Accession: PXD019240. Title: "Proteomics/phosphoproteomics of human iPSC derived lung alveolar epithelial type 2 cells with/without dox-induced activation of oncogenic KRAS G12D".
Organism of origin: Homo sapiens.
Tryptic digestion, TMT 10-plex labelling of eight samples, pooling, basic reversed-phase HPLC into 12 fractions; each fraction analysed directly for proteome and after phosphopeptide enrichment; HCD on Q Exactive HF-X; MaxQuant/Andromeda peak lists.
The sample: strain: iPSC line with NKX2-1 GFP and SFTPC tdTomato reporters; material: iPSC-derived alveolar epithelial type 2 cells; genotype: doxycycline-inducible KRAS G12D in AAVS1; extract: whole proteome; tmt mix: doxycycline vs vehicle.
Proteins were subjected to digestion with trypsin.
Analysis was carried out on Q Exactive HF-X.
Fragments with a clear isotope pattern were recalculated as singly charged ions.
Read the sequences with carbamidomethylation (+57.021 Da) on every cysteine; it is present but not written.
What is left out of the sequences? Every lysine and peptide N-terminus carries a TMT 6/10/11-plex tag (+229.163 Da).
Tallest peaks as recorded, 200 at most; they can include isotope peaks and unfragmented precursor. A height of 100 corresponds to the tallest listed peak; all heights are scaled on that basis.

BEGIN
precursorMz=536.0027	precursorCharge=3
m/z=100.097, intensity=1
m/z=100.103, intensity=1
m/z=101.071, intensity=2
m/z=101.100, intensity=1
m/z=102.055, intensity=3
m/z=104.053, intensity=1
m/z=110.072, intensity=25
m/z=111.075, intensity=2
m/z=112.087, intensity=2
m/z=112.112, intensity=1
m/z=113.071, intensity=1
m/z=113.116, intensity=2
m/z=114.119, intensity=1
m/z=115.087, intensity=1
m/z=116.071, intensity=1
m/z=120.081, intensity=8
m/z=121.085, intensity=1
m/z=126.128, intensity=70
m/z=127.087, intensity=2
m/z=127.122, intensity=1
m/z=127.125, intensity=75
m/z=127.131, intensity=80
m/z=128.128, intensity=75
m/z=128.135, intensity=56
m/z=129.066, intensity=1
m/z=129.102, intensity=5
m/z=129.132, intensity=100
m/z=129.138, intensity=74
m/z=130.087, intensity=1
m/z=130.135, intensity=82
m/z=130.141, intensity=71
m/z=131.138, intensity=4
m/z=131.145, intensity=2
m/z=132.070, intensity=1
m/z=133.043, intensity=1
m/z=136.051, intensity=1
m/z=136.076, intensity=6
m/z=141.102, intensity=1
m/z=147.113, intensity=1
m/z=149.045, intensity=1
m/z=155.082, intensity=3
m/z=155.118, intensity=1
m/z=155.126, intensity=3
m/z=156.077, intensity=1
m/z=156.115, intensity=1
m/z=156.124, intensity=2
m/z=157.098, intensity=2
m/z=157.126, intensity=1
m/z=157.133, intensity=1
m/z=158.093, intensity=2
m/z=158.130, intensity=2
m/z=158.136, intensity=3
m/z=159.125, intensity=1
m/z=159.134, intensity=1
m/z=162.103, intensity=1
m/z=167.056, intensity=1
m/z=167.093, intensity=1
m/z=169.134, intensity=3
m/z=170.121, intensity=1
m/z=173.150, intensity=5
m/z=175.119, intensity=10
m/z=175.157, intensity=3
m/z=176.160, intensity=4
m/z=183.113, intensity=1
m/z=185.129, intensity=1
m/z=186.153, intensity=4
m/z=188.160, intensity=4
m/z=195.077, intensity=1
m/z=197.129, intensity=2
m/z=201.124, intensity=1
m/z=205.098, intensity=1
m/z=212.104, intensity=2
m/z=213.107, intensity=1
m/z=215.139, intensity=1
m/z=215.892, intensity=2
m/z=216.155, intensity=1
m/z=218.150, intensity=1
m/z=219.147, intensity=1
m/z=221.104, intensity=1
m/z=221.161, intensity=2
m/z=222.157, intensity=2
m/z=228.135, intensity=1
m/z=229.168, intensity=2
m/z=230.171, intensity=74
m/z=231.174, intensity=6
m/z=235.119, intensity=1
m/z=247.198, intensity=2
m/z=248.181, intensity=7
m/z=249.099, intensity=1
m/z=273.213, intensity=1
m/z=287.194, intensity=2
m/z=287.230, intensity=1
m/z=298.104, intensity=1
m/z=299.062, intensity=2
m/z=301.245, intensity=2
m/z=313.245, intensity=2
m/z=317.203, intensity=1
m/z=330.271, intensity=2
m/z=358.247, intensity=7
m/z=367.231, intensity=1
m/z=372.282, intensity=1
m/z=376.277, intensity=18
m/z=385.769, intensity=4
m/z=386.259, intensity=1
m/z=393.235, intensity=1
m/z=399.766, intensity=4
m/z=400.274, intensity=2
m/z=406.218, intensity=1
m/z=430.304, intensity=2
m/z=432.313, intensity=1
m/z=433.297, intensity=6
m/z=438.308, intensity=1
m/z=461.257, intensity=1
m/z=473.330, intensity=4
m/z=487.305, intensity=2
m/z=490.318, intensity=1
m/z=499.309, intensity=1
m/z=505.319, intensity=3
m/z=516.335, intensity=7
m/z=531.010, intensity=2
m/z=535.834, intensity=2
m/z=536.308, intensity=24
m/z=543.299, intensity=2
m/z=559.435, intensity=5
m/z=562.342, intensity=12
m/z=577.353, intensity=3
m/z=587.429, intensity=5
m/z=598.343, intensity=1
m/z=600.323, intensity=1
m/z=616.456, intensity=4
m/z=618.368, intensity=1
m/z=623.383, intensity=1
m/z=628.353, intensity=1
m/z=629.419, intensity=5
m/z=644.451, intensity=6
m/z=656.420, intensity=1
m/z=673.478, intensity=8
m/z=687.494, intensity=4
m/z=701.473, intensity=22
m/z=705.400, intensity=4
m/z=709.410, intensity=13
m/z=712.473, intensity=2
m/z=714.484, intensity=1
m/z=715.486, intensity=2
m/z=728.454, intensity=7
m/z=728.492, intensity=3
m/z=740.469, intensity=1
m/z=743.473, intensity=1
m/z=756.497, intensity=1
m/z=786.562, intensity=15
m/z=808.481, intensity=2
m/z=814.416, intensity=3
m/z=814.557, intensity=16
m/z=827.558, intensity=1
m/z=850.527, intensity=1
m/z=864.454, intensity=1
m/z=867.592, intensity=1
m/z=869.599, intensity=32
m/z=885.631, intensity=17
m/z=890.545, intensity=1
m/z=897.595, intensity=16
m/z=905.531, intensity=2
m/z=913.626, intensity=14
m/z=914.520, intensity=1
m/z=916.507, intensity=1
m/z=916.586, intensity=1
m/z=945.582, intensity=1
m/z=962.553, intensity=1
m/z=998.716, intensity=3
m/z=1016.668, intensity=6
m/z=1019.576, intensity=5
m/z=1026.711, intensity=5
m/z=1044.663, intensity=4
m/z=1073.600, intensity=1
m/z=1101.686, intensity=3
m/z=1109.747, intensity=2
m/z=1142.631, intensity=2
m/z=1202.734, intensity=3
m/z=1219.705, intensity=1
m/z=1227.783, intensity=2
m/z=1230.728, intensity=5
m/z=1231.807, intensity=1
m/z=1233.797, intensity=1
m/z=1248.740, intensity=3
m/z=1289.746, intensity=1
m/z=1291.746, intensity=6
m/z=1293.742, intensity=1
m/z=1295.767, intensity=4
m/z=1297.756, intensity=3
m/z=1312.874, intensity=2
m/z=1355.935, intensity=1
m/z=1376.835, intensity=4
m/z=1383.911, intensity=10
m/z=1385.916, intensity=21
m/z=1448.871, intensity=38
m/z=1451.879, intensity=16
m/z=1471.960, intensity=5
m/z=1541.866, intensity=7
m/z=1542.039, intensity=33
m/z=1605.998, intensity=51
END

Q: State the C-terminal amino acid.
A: Lysine, K.

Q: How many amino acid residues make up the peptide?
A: 9 residues.

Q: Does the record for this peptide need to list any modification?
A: No modifications to list.

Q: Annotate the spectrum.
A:
376.277	y1+
505.319	y2+
562.342	y3+
709.410	y4+
808.481	y5+
905.531	y6+
962.553	y7+
1019.576	y8+
587.429	b1+
644.451	b2+
701.473	b3+
399.766	b4++
897.595	b5+
1044.663	b6+
1101.686	b7+
1230.728	b8+
487.305	y2-H2O+
559.435	a1+
616.456	a2+
673.478	a3+
869.599	a5+
1016.668	a6+
1202.734	a8+
1605.998	parent+
102.055	E immonium
120.081	F immonium
230.171	whole tag
126.128	tag reporter
127.122	tag reporter
127.125	tag reporter
127.131	tag reporter
128.128	tag reporter
128.135	tag reporter
129.132	tag reporter
129.138	tag reporter
130.135	tag reporter
130.141	tag reporter
131.138	tag reporter
131.145	tag reporter
121.085	F immonium 13C
231.174	whole tag 13C

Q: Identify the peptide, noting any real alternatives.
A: KGGPVFGEK
Reliability: 0.99